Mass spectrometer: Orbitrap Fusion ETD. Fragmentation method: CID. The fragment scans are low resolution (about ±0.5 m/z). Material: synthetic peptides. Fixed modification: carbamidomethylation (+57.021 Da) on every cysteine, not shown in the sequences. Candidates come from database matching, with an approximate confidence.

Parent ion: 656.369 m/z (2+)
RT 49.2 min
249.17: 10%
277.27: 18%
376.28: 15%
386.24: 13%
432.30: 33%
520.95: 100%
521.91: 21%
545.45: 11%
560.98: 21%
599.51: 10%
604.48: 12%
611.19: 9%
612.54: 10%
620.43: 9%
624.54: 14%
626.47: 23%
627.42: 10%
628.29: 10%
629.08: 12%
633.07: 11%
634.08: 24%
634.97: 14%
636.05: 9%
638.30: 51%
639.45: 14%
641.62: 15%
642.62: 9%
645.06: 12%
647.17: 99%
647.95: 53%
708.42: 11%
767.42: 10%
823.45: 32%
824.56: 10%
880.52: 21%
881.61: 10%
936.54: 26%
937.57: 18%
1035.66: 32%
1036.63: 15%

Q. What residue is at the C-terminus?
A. Arginine (R)

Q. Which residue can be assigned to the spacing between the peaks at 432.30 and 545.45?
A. The residue mass of leucine or isoleucine (L/I) is 113.08, which matches the gap of 113.15.

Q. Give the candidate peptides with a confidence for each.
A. IYVLDYLGTVR
Confidence: 0.99

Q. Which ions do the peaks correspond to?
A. 249.17 -> a2, 277.27 -> b2, 376.28 -> b3, 432.30 -> y4, 545.45 -> y5, 604.48 -> b5, 647.17 -> p-H2O 2+, 708.42 -> y6, 767.42 -> b6, 823.45 -> y7, 824.56 -> y7 isotope, 880.52 -> b7, 881.61 -> b7 isotope, 936.54 -> y8, 1035.66 -> y9, 1036.63 -> y9 isotope

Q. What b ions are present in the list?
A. b2, b3, b5, b6 and b7.

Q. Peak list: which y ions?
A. y4, y5, y6, y7, y8 and y9.

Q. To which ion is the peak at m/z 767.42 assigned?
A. Peak m/z 767.42 -> b6: the first 6 residues (IYVLDY), charge 1+.